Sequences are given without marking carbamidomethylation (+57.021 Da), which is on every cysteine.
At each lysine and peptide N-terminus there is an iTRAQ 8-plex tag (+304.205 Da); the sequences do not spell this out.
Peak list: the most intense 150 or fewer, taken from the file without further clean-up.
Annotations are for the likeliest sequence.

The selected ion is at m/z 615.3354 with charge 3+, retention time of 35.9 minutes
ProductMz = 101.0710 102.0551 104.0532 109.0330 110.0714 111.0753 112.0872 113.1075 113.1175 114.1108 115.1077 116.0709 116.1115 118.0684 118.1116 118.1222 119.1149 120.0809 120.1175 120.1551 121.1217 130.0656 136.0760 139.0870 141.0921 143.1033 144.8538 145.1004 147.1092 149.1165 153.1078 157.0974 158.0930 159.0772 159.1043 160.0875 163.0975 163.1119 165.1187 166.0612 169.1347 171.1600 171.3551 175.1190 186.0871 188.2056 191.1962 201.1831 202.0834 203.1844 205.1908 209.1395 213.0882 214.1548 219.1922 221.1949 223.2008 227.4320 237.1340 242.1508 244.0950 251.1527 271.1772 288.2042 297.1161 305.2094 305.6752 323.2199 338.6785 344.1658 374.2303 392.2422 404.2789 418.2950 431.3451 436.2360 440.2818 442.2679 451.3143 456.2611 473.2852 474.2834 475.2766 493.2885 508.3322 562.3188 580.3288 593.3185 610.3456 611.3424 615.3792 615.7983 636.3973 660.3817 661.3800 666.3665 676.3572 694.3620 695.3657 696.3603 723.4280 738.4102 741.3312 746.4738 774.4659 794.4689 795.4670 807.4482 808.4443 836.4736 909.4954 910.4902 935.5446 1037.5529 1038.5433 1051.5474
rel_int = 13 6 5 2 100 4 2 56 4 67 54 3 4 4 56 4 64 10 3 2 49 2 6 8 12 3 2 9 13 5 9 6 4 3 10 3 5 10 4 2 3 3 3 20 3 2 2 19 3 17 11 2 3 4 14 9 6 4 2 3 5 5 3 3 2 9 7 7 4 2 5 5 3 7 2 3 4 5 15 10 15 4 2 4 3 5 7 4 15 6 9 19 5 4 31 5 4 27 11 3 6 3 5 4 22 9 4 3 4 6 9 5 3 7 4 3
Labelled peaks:
110.0714	immonium H
114.1108	tag reporter
119.1149	tag reporter
118.1116	tag reporter
113.1075	tag reporter
115.1077	tag reporter
121.1217	tag reporter
694.3620	b(4)
175.1190	y(1)
473.2852	y(4)
610.3456	y(5)
101.0710	immonium Q
695.3657	b(4) isotope
456.2611	y(4)-17
794.4689	y(7)
909.4954	y(8)
580.3288	b(3)
1037.5529	y(9)
305.6752	y(5)(2+)
723.4280	y(6)
392.2422	b(1)
562.3188	b(3)-18
493.2885	b(2)
676.3572	y(12)(2+)
795.4670	y(7) isotope
111.0753	immonium H isotope
593.3185	y(5)-17
116.1115	tag reporter
118.1222	tag reporter
158.0930	y(1)-17
113.1175	tag reporter
288.2042	y(2)
271.1772	y(2)-17
807.4482	b(5)
120.1175	tag reporter
112.0872	immonium R-17
475.2766	b(2)-18
Possible sequences:
1. STSNIQDALHGQLR	99%
Elemental formula: C70[13C]7H130N25[15N]O26
Bonds covered: 12 of 13
Measured neutral mass: 1842.984 Da
Cleavage: one end was not made by the enzyme
Residues the ladder does not order: G11-Q12

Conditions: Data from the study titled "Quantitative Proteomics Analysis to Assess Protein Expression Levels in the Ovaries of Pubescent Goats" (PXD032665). The sample originates from Capra hircus. Experimental condition: strain: Anhui white goat; material: ovary; itraq mix: prepubertal and pubertal ovaries. The proteins had been digested by trypsin. The instrument in this experiment was Q Exactive HF.